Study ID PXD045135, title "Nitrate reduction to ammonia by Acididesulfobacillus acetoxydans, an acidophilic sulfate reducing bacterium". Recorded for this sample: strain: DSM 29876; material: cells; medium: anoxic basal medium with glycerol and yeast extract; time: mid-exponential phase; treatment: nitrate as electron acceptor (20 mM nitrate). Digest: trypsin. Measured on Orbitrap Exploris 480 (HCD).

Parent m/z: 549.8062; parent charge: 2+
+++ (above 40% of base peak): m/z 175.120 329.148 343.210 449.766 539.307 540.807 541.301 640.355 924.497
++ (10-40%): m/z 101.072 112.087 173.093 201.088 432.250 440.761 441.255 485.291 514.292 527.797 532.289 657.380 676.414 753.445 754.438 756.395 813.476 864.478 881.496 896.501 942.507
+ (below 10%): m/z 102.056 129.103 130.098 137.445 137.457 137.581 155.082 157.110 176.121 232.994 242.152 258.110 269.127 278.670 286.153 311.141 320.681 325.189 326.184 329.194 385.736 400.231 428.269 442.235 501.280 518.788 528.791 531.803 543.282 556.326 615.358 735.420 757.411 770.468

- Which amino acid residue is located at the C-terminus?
  Arginine (R)

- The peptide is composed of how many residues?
  Its length is 10 residues.

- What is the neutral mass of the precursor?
  1097.598 Da, found by subtracting 1.00728 from the m/z and multiplying the difference by 2.

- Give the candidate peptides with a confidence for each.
  AEQLTGRPAR (prob. 0.99)

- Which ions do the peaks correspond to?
  175.120	y1
343.210	y3
556.326	y5
278.670	y5++
657.380	y6
329.194	y6++
770.468	y7
385.736	y7++
449.766	y8++
514.292	y9++
201.088	b2
329.148	b3
442.235	b4
543.282	b5
756.395	b7
924.497	b9
157.110	y1-H2O
326.184	y3-NH3
539.307	y5-NH3
640.355	y6-NH3
320.681	y6-NH3++
753.445	y7-NH3
881.496	y8-NH3
440.761	y8-H2O++
441.255	y8-NH3++
173.093	a2
896.501	a9
540.807	precursor-H2O++
541.301	precursor-NH3++
242.152	internal QL
258.110	internal EQ
101.072	imm(Q)
102.056	imm(E)
112.087	imm(R-NH3)
176.121	y1 isotope